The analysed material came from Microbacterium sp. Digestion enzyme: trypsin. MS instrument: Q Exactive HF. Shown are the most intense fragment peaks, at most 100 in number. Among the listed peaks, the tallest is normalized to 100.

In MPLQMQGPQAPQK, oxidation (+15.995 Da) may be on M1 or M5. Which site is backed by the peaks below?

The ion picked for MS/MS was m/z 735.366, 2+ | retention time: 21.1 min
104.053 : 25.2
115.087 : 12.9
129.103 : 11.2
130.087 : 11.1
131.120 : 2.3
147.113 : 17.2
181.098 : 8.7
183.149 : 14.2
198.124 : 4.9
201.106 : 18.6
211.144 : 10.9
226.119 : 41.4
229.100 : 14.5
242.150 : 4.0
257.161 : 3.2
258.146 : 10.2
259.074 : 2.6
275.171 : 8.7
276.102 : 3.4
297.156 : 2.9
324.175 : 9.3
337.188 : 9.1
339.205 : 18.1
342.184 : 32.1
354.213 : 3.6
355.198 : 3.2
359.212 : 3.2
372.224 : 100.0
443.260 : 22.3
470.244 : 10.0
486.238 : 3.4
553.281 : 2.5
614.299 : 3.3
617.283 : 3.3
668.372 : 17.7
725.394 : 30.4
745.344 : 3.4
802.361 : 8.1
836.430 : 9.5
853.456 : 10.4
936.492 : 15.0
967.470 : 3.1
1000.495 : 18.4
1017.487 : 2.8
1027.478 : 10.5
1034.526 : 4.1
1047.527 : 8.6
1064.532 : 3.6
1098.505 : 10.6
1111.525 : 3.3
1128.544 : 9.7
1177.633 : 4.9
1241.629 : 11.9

MPLQM[Oxidation]QGPQAPQK, with M5 as the site. Supporting ion data: b2 at 229.100, b3 at 342.184 and y9 at 1000.495. Fit: M5, not M1.

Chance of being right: 99%
Peak identities:
| m/z | ion |
|---|---|
| 372.22 | y3 |
| 226.12 | int(PQ) |
| 342.18 | b3 |
| 725.39 | y7 |
| 104.05 | Imm-M |
| 443.26 | y4 |
| 201.11 | a2 |
| 1000.50 | y9 |
| 339.21 | int(PLQ) |
| 668.37 | y6 |
| 147.11 | y1 |
| 936.49 | y9-CH4SO |
| 229.10 | b2 |
| 183.15 | int(PL-CO) |
| 1241.63 | y11 |
| 129.10 | y1-H2O |
| 130.09 | y1-NH3 |
| 211.14 | int(PL) |
| 1098.51 | b10 |
| 1027.48 | b9 |
| 853.46 | y8 |
| 258.15 | y2-NH3 |
| 470.24 | b4 |
| 1128.54 | y10 |
| 836.43 | y8-NH3 |
| 324.18 | b3-H2O |
| 275.17 | y2 |
| 802.36 | b7 |
| 198.12 | int(PQ-CO) |
| 1177.63 | y11-CH4SO |
| 242.15 | int(LQ) |
| 354.21 | y3-H2O |
| 276.10 | int(QM[Oxidation]) |
| 486.24 | int(PLQM[Oxidation]) |
| 745.34 | b6 |
| 617.28 | b5 |
| 1111.53 | y10-NH3 |
| 614.30 | int(PLQM[Oxidation]Q) |
| 257.16 | y2-H2O |
| 355.20 | y3-NH3 |
| 297.16 | int(PQA) |
| 553.28 | b5-CH4SO |